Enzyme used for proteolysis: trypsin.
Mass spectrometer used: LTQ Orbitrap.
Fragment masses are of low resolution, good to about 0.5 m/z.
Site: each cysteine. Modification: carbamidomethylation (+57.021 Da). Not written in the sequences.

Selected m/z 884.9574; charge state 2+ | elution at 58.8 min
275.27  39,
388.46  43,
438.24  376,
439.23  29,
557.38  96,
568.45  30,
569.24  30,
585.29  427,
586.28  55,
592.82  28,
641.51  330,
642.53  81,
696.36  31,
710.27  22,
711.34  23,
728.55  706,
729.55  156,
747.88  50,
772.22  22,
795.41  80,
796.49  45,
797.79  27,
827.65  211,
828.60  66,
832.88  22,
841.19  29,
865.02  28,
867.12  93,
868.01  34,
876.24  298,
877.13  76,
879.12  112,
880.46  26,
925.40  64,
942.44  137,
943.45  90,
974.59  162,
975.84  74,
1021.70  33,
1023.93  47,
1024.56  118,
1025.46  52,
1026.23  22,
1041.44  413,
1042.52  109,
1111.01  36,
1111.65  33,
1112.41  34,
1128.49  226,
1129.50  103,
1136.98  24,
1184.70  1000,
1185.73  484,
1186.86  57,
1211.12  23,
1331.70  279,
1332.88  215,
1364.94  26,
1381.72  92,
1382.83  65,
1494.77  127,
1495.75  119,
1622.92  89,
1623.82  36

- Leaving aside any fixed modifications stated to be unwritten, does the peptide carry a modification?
  No modification to report.

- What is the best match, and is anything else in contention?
  * NCYFPLFVSPGVLQK (99%)

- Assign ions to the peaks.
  [(388.46, "y3"), (438.24, "b3"), (439.23, "b3 13C"), (557.38, "a4"), (585.29, "b4"), (586.28, "b4 13C"), (592.82, "y11²⁺"), (641.51, "y6"), (642.53, "y6 13C"), (711.34, "y7-NH3"), (728.55, "y7"), (729.55, "y7 13C"), (795.41, "b6"), (796.49, "b6 13C"), (827.65, "y8"), (828.60, "y8 13C"), (876.24, "precursor-H2O²⁺"), (925.40, "b7-NH3"), (942.44, "b7"), (943.45, "b7 13C"), (974.59, "y9"), (1024.56, "b8-NH3"), (1025.46, "b8-NH3 13C"), (1041.44, "b8"), (1042.52, "b8 13C"), (1111.65, "b9-NH3"), (1128.49, "b9"), (1129.50, "b9 13C"), (1184.70, "y11"), (1185.73, "y11 13C"), (1331.70, "y12"), (1332.88, "y12 13C"), (1381.72, "b12"), (1382.83, "b12 13C"), (1494.77, "y13 or b13"), (1622.92, "b14"), (1623.82, "b14 13C")]

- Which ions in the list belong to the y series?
  y3, y6, y7, y8, y9, y11 and y12.